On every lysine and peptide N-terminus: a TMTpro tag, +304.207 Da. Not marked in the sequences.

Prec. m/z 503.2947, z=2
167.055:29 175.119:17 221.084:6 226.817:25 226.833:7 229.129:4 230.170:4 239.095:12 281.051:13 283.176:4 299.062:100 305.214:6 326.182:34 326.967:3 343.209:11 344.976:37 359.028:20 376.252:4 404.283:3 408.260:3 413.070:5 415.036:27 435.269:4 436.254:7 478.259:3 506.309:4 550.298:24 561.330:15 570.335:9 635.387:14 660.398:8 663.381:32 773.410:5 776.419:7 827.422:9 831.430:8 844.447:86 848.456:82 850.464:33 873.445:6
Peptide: MGGLPAR
Match confidence: highly likely
Not ruled out: none in contention
Monoisotopic mass: 1004.5762 Da
Precursor mass error: -1.3 ppm
Bond coverage: 4 of 6
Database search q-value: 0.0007
Peak annotations:
175.119: y1
229.129: y2-17
305.214: intact tag
326.182: y3-17
343.209: y3
408.260: a1
436.254: b1
550.298: b3
570.335: y6
635.387: a4
663.381: b4

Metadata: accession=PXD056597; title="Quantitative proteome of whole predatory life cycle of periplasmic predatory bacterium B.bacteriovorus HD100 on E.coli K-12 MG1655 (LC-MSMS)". The analysed material came from Bdellovibrio bacteriovorus HD100. The sample: strain: HD100 and K-12 MG1655; material: cell pellet; genotype: wild type; medium: Ca/HEPES buffer. The digestion used trypsin. The instrument in this experiment was Orbitrap Fusion Lumos.